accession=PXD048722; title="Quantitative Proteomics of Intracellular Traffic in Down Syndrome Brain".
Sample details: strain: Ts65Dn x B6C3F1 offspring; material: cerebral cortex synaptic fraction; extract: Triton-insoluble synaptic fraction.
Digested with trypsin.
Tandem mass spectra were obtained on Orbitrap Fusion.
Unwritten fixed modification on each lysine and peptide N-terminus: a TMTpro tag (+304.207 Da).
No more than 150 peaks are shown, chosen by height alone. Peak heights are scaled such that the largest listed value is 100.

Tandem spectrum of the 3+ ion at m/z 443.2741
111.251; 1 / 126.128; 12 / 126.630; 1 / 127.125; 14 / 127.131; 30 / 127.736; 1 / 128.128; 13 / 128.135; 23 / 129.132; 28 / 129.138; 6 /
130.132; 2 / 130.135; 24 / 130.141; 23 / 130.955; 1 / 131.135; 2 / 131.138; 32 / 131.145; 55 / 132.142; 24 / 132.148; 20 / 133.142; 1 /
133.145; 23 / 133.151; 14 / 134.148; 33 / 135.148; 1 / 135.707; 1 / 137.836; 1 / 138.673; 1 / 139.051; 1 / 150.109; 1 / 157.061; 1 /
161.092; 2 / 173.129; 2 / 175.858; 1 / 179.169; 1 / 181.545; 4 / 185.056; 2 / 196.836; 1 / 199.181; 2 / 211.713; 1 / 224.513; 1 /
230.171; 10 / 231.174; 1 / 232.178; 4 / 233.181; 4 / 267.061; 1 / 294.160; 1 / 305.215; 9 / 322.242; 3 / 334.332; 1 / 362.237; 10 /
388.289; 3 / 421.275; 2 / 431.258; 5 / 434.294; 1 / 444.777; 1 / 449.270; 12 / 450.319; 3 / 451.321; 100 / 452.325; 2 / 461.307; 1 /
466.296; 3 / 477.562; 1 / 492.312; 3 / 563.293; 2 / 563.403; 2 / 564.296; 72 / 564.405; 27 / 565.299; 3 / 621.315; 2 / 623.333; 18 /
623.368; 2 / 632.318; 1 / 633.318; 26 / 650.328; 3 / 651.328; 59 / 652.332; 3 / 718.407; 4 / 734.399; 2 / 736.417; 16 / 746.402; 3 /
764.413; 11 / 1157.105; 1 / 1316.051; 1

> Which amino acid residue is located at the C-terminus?
Lysine, i.e. K.

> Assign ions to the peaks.
126.128  tag reporter
127.125  tag reporter
127.131  tag reporter
128.128  tag reporter
128.135  tag reporter
129.132  tag reporter
129.138  tag reporter
130.132  tag reporter
130.135  tag reporter
130.141  tag reporter
131.135  tag reporter
131.138  tag reporter
131.145  tag reporter
132.142  tag reporter
132.148  tag reporter
133.142  tag reporter
133.145  tag reporter
133.151  tag reporter
134.148  tag reporter
135.148  tag reporter
305.215  intact tag
362.237  b1
421.275  a2
431.258  b2-H2O
434.294  y1-NH3
449.270  b2
451.321  y1
452.325  y1 13C
564.296  b3
564.405  y2
565.299  b3 13C
623.333  a4
633.318  b4-H2O
651.328  b4
652.332  b4 13C
736.417  a5
746.402  b5-H2O
764.413  b5

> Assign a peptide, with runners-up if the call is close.
GSDSLIK, probability 95%

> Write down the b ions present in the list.
b1, b2, b3, b4 and b5.

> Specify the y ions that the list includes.
y1 and y2.

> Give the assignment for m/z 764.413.
What appears at m/z 764.413 is b5, namely the first 5 residues (GSDSL), charge 1+.